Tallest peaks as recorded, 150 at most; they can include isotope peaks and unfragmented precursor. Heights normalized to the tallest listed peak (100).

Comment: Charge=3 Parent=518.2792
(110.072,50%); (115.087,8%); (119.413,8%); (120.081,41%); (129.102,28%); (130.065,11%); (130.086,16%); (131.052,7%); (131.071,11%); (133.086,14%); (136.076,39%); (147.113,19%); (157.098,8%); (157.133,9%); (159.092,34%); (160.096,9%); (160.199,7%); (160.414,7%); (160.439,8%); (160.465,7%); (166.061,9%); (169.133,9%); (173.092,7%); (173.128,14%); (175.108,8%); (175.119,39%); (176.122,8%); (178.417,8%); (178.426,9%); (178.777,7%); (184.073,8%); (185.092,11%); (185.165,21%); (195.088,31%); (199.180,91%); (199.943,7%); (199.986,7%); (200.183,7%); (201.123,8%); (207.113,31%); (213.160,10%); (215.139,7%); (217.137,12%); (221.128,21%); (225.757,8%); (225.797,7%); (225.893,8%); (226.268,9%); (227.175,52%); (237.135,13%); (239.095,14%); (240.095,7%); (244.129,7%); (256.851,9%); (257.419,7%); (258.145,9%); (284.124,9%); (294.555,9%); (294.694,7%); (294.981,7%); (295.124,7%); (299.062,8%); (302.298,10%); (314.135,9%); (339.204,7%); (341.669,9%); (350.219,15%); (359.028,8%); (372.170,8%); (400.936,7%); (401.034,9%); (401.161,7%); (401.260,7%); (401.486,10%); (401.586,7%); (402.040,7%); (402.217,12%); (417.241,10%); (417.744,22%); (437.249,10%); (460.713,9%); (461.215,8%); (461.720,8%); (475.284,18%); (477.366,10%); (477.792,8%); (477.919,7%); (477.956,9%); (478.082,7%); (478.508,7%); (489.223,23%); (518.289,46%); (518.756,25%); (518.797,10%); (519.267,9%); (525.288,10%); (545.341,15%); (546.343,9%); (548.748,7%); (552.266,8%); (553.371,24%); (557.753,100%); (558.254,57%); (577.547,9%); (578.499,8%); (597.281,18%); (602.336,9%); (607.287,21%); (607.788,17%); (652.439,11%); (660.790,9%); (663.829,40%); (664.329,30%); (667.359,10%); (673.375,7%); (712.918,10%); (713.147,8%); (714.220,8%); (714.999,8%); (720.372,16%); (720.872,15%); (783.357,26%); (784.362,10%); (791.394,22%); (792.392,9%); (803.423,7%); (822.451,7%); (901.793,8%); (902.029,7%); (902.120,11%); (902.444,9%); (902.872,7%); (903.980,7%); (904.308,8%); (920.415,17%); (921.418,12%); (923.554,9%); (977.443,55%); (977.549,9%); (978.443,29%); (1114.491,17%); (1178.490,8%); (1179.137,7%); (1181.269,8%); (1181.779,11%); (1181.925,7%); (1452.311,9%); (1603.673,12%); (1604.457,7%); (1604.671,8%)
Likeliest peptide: LLLVHGHWC[Carbamidomethyl]YVR
Conf.: near certain
PTMs: carbamidomethylation on C9; Chemical formula: C73H109N21O15S; Theoretical neutral mass: 1551.8133 Da; Bonds covered: 10 of 11; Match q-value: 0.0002
Peak labels: 110.072 (immonium H), 136.076 (immonium Y), 159.092 (immonium W), 160.096 (immonium W 13C), 175.119 (y(1)), 176.122 (y(1) 13C), 185.165 (int. LV-CO), 195.088 (int. HG), 199.180 (a(2)), 200.183 (a(2) 13C), 213.160 (int. LV), 227.175 (b(2)), 237.135 (int. VH), 350.219 (int. LVH), 437.249 (y(3)), 460.713 (y(6)++), 461.215 (y(6)++ 13C), 461.720 (y(6)++ 13C2), 489.223 (y(7)++), 557.753 (y(8)++), 558.254 (y(8)++ 13C), 597.281 (y(4)), 607.287 (y(9)++), 607.788 (y(9)++ 13C), 663.829 (y(10)++), 664.329 (y(10)++ 13C), 720.372 (y(11)++), 720.872 (y(11)++ 13C), 783.357 (y(5)), 784.362 (y(5) 13C), 920.415 (y(6)), 921.418 (y(6) 13C), 977.443 (y(7)), 978.443 (y(7) 13C), 1114.491 (y(8))

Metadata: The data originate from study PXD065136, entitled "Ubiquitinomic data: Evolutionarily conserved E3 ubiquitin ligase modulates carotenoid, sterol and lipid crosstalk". The sample material stems from Phaffia rhodozyma. Sample conditions: strain: CBS 6938; material: cells; time: 12 h culture; extract: K-ε-GG ubiquitin remnant peptide enrichment. The proteins were cleaved with trypsin. The measurements used Q Exactive HF-X as the mass spectrometer and HCD for fragmentation.